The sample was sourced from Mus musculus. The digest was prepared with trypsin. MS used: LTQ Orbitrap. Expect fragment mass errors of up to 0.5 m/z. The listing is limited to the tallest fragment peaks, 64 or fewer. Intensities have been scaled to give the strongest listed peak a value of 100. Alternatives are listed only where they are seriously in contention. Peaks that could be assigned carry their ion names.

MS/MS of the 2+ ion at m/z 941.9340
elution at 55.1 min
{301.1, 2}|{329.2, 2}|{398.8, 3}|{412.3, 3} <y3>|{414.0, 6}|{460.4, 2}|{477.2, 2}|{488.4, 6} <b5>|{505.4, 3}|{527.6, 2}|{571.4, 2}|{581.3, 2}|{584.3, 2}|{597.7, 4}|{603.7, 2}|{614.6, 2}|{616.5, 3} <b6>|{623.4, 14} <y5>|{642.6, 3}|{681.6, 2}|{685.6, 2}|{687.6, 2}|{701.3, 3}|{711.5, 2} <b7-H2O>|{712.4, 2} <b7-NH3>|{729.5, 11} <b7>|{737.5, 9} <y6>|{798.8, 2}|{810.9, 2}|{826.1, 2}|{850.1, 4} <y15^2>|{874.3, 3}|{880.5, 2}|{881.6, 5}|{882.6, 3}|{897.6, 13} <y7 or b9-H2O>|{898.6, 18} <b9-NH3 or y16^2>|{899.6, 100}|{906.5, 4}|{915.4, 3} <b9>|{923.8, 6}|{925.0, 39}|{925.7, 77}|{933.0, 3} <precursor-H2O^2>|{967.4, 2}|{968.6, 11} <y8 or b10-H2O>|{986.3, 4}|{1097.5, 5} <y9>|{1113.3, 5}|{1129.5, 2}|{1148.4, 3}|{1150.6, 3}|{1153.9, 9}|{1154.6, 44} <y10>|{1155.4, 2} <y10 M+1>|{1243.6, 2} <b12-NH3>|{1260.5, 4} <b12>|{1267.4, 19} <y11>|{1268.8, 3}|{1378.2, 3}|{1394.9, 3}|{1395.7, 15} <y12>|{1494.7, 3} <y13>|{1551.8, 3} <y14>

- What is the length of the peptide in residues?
  17 residues in total.

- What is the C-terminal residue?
  Arginine, R.

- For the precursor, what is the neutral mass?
  1881.853 Da. Working: subtract the proton mass 1.00728 from the m/z, then multiply by 2.

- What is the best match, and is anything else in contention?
  SPFGVQIGEAC[Carbamidomethyl]NPNAC[Carbamidomethyl]R[Label:13C(6)], 0.99